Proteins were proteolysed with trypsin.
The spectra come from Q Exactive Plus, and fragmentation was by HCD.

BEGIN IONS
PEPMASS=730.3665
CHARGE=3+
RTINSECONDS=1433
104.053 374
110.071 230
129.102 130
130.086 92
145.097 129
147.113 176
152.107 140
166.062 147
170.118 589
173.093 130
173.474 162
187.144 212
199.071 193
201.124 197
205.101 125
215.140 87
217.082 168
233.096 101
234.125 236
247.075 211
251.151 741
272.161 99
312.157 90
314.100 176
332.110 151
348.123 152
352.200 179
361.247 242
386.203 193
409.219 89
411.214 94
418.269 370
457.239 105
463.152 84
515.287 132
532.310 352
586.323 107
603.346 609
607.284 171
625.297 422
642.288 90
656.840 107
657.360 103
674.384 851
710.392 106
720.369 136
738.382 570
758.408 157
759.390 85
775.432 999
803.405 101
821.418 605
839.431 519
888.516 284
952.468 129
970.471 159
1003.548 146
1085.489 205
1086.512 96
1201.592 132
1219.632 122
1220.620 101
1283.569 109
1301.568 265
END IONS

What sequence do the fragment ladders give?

The neutral mass of the precursor (m/z 730.3665, 3+) is 2188.078 Da.

y ladder, read from the C-terminal end, beginning with water plus a proton (19.018):
y1 147.113: +128.095 = K
y 361.247: +214.134 = possibly L/I + T (order not shown)
y 418.269: +57.022 = G
y 532.310: +114.041 = N
y 603.346: +71.036 = A
y 674.384: +71.038 = A
y 775.432: +101.048 = T
y 888.516: +113.084 = L/I
y 1003.548: +115.032 = D
y 1219.632: +216.084 = possibly D + T, or E + S (order not shown)
From the last y ion up to MH+: 969.45 = an open gap

b series, N-terminal end first, starting from the mass of a proton (1.007):
b2 251.151: +250.144 = possibly H + L/I (order not shown)
b3 352.200: +101.049 = T
b 625.297: +273.097 = possibly C(+57.02) + L/I, or S + W (order not shown)
b 738.382: +113.085 = L/I
b 839.431: +101.049 = T
b 970.471: +131.040 = M
b 1085.489: +115.018 = D
b 1301.568: +216.079 = possibly D + T, or E + S (order not shown)

Given the precursor mass, the b ion at 1085.489 and the y ion at 1003.548 break bonds that are 101.06 apart: T

Partial sequence: {250.144}T{273.097}LTMDTDLTAANG{214.134}K. L stands for leucine or isoleucine, which have the same mass.

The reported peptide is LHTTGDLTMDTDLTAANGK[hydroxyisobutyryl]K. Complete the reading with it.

The gap of 250.144 is LH, calculated 250.143.
The gap of 273.097 is TGD, calculated 273.096.
The gap of 214.134 is K[hydroxyisobutyryl], calculated 214.132.
Calculated mass 2188.068 Da; observed 2188.078 Da.

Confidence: 0.90
Fragment annotation: immonium M at 104.053, immonium H at 110.071, y1-H2O at 129.102, y1-NH3 at 130.086, int. TA-CO at 145.097, y1 at 147.113, int. TA at 173.093, int. LT-CO at 187.144, int. DT-H2O at 199.071, y3-NH3^2+ at 201.124, int. TM-CO at 205.101, int. LT at 215.140, int. DT at 217.082, int. TM at 233.096, int. MD at 247.075, b2 at 251.151, int. GK[hydroxyisobutyryl] at 272.161, int. DTD-H2O at 314.100, int. DTD at 332.110, int. TMD at 348.123, b3 at 352.200, y2 at 361.247, int. NGK[hydroxyisobutyryl] at 386.203, b8-H2O^2+ at 411.214, y3 at 418.269, int. ANGK[hydroxyisobutyryl] at 457.239, int. MDTD at 463.152, y4-NH3 at 515.287, y4 at 532.310, y5-NH3 at 586.323, y5 at 603.346, b6-H2O at 607.284, b6 at 625.297, b12-H2O^2+ at 642.288, y6-NH3 at 657.360, y6 at 674.384, b7-H2O at 720.369, b7 at 738.382, y7-NH3 at 758.408, y7 at 775.432, b8-H2O at 821.418, b8 at 839.431, y8 at 888.516, b9-H2O at 952.468, b9 at 970.471, y9 at 1003.548, b10 at 1085.489, y11 at 1219.632, b12-H2O at 1283.569, b12 at 1301.568